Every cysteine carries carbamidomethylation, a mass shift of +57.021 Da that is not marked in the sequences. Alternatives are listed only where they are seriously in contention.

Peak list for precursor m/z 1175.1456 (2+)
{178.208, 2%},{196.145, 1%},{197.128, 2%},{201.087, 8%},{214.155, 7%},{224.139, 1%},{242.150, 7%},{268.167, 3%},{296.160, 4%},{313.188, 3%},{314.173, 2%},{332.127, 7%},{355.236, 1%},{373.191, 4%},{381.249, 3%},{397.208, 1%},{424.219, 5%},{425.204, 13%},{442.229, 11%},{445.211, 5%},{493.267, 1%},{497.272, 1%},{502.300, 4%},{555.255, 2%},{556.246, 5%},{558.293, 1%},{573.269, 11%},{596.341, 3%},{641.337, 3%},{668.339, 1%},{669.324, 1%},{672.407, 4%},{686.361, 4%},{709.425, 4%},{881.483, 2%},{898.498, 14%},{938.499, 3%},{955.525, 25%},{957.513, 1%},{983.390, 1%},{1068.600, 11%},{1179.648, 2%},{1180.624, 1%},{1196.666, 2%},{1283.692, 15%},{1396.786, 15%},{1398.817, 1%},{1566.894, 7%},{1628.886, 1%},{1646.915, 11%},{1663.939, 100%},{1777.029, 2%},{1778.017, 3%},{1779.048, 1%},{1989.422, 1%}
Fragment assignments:
* 502.300 = y4
* 672.407 = y6
* 898.498 = y8
* 955.525 = y9
* 1068.600 = y10
* 1196.666 = y11
* 1283.692 = y12
* 1396.786 = y13
* 1566.894 = y15
* 1663.939 = y16
* 1777.029 = y17
* 242.150 = b2
* 313.188 = b3
* 442.229 = b4
* 573.269 = b5
* 686.361 = b6
* 881.483 = y8-NH3
* 938.499 = y9-NH3
* 1179.648 = y11-NH3
* 1646.915 = y16-NH3
* 224.139 = b2-H2O
* 296.160 = b3-NH3
* 424.219 = b4-H2O
* 425.204 = b4-NH3
* 555.255 = b5-H2O
* 556.246 = b5-NH3
* 668.339 = b6-H2O
* 669.324 = b6-NH3
* 214.155 = a2
* 201.087 = int AE
* 268.167 = int LPG
* 314.173 = int IAE
* 332.127 = int AEM
* 381.249 = int LPGI
* 397.208 = int LGPE
* 445.211 = int IAEM
* 596.341 = int PGILSQ
Leading candidate: QIAEMLPGILSQLGPEGLNQLK, confident
Mods: none; Theoretical neutral mass: 2348.2774 Da; Precursor mass error: -0.3 ppm; Matched intensity: 91%; Cleavages seen: 14 of 21; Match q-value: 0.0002; Observed mass: 2348.277 Da; Residues the ladder does not order: Q1-I2, G8-I9, P15-E16, G17-L18, N19-K22

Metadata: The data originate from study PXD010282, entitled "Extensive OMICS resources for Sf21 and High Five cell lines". Species in the dataset: Spodoptera frugiperda and Trichoplusia ni. The sample: strain: High Five; material: cells; extract: tryptic peptides, high pH reversed-phase prefractionated; method: MaxQuant Andromeda peak list, HCD FTMS. Digestion of the proteins employed trypsin. These are deconvoluted peaks, so an ion of higher charge, the precursor included, can appear at its 1+ m/z.